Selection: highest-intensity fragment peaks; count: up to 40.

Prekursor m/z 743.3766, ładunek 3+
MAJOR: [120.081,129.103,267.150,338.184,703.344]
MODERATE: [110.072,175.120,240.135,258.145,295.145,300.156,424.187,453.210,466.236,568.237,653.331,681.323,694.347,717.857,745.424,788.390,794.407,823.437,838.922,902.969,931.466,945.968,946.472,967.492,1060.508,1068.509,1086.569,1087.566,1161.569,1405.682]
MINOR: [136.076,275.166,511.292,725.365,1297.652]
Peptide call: FFEKTGIPFTEHLIDDYR (confident)
Mods: none
Monoisotopic mass: 2227.0950 Da
Share of listed intensity explained: 82%
Cleavages seen: 14 of 17
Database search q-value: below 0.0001
Neutral mass: 2227.108 Da
Order taken from the database: G6-I7, P8-T10
Peaks accounted for: 110.072 immonium H; 120.081 immonium F; 136.076 immonium Y; 175.120 y1; 240.135 int(EK-H2O); 258.145 int(EK); 267.150 a2; 295.145 b2; 338.184 y2; 424.187 b3; 453.210 y3; 466.236 y7++; 568.237 y4; 653.331 b5; 681.323 y5; 694.347 y17+++; 703.344 y11++; 717.857 b12++; 725.365 int(PFTEHL); 788.390 y13++; 794.407 y6; 823.437 b7; 838.922 y14++; 902.969 y15++; 931.466 y7; 945.968 b16++; 946.472 b16++ iso1; 967.492 y16++; 1060.508 y8; 1297.652 b11; 1405.682 y11

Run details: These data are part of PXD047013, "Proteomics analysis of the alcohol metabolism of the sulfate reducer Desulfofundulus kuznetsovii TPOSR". The sample was prepared from Desulfofundulus sp. TPOSR. Sample details: strain: TPOSR (DSM 110707); genome: GCF_011393055.1; material: cells; treatment: lactate (20 mM) as electron donor; time: mid-exponential phase. The protease used was trypsin. Fragment spectra were generated by HCD and measured on Orbitrap Exploris 480.